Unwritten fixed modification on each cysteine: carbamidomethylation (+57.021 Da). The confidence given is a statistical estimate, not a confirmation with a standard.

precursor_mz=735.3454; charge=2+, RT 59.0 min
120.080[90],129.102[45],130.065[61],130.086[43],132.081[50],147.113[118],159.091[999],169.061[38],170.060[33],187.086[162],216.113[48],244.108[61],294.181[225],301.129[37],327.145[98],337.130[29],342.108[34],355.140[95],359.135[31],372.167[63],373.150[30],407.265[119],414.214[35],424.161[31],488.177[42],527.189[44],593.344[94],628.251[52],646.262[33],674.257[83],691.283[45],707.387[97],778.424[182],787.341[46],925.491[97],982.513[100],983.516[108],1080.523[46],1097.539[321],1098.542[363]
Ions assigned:
| m/z | ion |
|---|---|
| 147.113 | y1 +K |
| 294.181 | y2 +F |
| 407.265 | y3 +L |
| 593.344 | y4 +W |
| 707.387 | y5 +N |
| 778.424 | y6 +A |
| 925.491 | y7 +F |
| 982.513 | y8 +G |
| 1097.539 | y9 +N[Deamidated] |
| 373.150 | b3 +EGW |
| 488.177 | b4 +N[Deamidated] |
| 129.102 | y1-H2O |
| 130.086 | y1-NH3 |
| 1080.523 | y9-NH3 |
| 169.061 | b2-H2O |
| 355.140 | b3-H2O |
| 527.189 | b5-H2O |
| 674.257 | b6-H2O |
| 216.113 | GW-CO internal |
| 244.108 | GW internal |
| 301.129 | NW internal |
| 359.135 | GWN[Deamidated] internal |
| 372.167 | ANW internal |
| 414.214 | NWL internal |
| 120.080 | imm(F) |
| 159.091 | imm(W) |
| 983.516 | y8+i |
| 1098.542 | y9+i |
Sequence: EGWN[Deamidated]GFANWLFK
P(correct): 99%
Also possible: nothing close
PTMs: deamidation on N4; Intensity explained: 84%; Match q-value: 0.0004; Measured neutral mass: 1468.676 Da

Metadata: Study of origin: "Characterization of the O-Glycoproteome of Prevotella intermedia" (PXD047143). In terms of species, the sample is from Prevotella intermedia ATCC 25611 = DSM 20706. Digestion enzyme: trypsin. For these measurements the instrument was Orbitrap Fusion Lumos.